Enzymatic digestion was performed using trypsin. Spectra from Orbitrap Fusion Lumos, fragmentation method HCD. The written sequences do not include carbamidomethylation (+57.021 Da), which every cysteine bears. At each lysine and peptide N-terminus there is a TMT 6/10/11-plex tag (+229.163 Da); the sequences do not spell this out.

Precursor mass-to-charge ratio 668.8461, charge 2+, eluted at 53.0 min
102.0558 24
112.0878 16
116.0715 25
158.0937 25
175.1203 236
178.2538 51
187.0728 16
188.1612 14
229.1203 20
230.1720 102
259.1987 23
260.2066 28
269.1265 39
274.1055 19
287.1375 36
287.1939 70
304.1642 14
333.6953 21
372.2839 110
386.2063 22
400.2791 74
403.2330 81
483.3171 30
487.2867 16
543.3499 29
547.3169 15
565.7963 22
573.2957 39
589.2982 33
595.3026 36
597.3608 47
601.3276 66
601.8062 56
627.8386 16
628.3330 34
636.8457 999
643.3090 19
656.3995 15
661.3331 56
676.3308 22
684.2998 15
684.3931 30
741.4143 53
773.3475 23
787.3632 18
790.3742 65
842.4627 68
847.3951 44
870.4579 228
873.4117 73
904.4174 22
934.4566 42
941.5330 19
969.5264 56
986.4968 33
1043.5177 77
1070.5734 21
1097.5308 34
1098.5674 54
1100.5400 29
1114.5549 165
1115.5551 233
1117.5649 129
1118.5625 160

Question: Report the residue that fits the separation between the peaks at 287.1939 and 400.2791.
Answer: The gap amounts to 113.0852; the matching residue is leucine or isoleucine (L/I) at residue mass 113.0841.

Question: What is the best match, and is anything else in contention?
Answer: GLM[+15.9949]NSGEVER (confidence 99%)

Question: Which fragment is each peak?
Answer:
175.1203,y1
304.1642,y2
403.2330,y3
589.2982,y5
676.3308,y6
790.3742,y7
287.1939,b1
400.2791,b2
547.3169,b3
934.4566,b7
158.0937,y1-NH3
287.1375,y2-NH3
386.2063,y3-NH3
773.3475,y7-NH3
873.4117,y8-CH4SO
986.4968,y9-CH4SO
483.3171,b3-CH4SO
597.3608,b4-CH4SO
684.3931,b5-CH4SO
741.4143,b6-CH4SO
870.4579,b7-CH4SO
969.5264,b8-CH4SO
1098.5674,b9-CH4SO
259.1987,a1
372.2839,a2
636.8457,precursor-CH4SO^2+
274.1055,internal SGE
102.0558,imm(E)
112.0878,imm(R-NH3)
230.1720,tag ion

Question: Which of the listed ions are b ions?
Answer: b1, b2, b3 and b7.

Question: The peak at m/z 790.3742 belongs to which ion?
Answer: It is y7 at m/z 790.3742: the last 7 residues (NSGEVER), charge 1+.